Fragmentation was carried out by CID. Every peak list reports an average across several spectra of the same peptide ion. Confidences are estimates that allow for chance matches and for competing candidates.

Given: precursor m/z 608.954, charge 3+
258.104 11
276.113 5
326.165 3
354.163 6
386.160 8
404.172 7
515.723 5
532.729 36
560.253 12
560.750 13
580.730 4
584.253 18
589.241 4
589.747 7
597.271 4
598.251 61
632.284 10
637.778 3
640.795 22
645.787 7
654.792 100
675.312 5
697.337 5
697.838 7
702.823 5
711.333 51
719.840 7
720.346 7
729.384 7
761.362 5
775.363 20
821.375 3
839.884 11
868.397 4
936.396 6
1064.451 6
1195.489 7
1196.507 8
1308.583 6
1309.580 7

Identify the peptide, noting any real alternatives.
GHGVWHFDQMLLQEGA
Est. probability: 0.99

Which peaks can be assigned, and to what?
y(3)	276.113
y(4)	404.172
y(7)	761.362
b(7)	821.375
b(8)	936.396
b(9)	1064.451
b(9) 2+	532.729
b(10)	1195.489
b(10) 2+	598.251
b(11)	1308.583
b(11) 2+	654.792
b(12) 2+	711.333
b(13) 2+	775.363
b(14) 2+	839.884
b(15) 2+	868.397
y(3)-H2O	258.104
y(4)-H2O	386.160
b(10)-H2O 2+	589.241
b(10)-NH3 2+	589.747
b(11)-H2O 2+	645.787
b(12)-NH3 2+	702.823
b(10) iso1	1196.507
b(11) iso1	1309.580

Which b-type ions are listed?
b7, b8, b9, b10, b11, b12, b13, b14 and b15.

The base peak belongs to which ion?
The peak at m/z 654.792 is assigned to b(11) 2+, which represents the first 11 residues (GHGVWHFDQML), charge 2+.

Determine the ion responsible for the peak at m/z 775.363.
The annotation at m/z 775.363 is b(13) 2+, which stands for the first 13 residues (GHGVWHFDQMLLQ), charge 2+.